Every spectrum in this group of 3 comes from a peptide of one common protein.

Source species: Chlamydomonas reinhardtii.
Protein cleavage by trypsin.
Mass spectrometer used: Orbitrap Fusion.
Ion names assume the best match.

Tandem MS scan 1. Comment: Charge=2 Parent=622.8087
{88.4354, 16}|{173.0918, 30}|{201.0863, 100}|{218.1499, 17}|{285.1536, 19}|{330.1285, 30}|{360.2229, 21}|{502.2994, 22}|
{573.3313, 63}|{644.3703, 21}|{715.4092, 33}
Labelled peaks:
  218.1499 y2
  360.2229 y4
  502.2994 y6
  573.3313 y7
  644.3703 y8
  715.4092 y9
  201.0863 b2
  330.1285 b3
  173.0918 a2
  285.1536 int. AAAA
Matches:
1. AEEEAAAAAAAAAK (almost certain)

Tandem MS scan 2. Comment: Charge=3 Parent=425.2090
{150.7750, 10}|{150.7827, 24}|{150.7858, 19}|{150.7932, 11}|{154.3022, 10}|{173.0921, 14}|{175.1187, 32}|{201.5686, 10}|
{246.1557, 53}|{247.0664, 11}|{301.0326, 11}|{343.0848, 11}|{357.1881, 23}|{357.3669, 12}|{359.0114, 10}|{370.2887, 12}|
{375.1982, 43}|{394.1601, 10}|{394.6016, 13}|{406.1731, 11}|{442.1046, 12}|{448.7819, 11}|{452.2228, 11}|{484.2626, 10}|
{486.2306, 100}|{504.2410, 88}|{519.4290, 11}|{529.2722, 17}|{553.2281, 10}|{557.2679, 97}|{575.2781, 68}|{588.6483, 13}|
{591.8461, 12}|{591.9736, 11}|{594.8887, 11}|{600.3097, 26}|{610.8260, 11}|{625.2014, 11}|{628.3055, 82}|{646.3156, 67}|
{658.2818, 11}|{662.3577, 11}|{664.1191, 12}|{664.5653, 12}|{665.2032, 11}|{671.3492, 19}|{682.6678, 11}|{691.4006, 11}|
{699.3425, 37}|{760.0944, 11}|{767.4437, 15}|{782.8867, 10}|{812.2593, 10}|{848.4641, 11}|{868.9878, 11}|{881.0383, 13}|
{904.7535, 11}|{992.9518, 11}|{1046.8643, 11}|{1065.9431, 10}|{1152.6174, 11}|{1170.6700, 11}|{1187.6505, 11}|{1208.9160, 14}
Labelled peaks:
  175.1187 y1
  246.1557 y2
  375.1982 y3
  504.2410 y4
  575.2781 y5
  646.3156 y6
  357.1881 b3
  486.2306 b4
  557.2679 b5
  628.3055 b6
  699.3425 b7
  529.2722 a5
  600.3097 a6
  671.3492 a7
Matches:
1. RAEEAAAAEEAR (almost certain)

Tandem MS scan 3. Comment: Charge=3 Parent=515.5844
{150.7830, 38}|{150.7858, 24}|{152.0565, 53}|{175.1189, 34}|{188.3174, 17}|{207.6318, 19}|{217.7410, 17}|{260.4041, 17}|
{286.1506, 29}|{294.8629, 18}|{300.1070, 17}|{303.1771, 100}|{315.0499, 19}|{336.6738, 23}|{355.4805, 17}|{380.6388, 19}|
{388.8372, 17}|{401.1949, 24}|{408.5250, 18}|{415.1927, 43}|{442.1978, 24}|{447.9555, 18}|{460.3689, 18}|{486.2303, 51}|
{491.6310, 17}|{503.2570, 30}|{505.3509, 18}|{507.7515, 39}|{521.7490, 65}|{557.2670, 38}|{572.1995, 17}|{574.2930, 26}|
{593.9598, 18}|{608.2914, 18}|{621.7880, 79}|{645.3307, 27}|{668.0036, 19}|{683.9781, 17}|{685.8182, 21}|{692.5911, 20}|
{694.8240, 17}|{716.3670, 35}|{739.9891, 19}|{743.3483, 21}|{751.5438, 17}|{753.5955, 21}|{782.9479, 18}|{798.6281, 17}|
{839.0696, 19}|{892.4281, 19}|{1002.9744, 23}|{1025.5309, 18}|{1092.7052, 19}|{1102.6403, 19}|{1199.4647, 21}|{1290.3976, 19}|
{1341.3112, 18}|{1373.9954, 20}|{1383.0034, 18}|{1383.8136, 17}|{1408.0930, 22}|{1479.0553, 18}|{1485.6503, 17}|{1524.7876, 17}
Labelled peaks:
  175.1189 y1
  303.1771 y2
  503.2570 y4
  574.2930 y5
  645.3307 y6
  716.3670 y7
  694.8240 y12^2
  286.1506 b4^2
  415.1927 b6^2
  486.2303 b8^2
  521.7490 b9^2
  557.2670 b10^2
  621.7880 b11^2
  685.8182 b12^2
  442.1978 b7-17^2
Matches:
1. RREEEEAAAAEQR (almost certain)

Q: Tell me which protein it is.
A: Uncharacterized protein (CHLRE_11g482001v5, A0A2K3D8S7).

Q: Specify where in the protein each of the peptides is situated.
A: AEEEAAAAAAAAAK (110-123), RREEEEAAAAEQR (146-158), RAEEAAAAEEAR (180-191).

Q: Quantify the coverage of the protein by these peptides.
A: 39 of 1101 amino acid residues (4%).